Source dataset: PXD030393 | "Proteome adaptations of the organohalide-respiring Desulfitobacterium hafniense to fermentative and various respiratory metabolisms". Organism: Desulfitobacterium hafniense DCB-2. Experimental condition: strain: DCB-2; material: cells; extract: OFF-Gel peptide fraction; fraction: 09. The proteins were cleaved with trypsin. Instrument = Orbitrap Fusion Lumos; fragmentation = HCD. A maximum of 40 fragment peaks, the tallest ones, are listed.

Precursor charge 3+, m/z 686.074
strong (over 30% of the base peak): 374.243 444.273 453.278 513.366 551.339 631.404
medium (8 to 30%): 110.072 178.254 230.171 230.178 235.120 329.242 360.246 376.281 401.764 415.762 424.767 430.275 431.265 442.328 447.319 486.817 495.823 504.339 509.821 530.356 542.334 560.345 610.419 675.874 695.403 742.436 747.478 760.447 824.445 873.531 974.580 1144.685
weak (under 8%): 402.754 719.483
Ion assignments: 376.281 (y1) | 447.319 (y2) | 695.403 (y4) | 824.445 (y5) | 329.242 (b1) | 442.328 (b2) | 513.366 (b3) | 610.419 (b4) | 747.478 (b5) | 374.243 (b5 2+) | 424.767 (b6 2+) | 453.278 (b7 2+) | 509.821 (b8 2+) | 560.345 (b9 2+) | 530.356 (y3-CH4SO) | 631.404 (y4-CH4SO) | 760.447 (y5-CH4SO) | 873.531 (y6-CH4SO) | 974.580 (y7-CH4SO) | 1144.685 (y9-CH4SO) | 415.762 (b6-H2O 2+) | 444.273 (b7-H2O 2+) | 551.339 (b9-H2O 2+) | 719.483 (a5) | 235.120 (int. PH) | 110.072 (Imm-H) | 230.171 (intact tag)
Proposed peptides:
  (tmt)-VIAPHTGLTLETM(ox)AK(tmt) [very high]
Bond coverage: 13 of 14
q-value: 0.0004
Source protein: 60 kDa chaperonin (Dhaf_0716, B8FVZ4)
Position in protein: 302-316
Observed mass: 2055.200 Da
Stretches of unproven order: T12-M13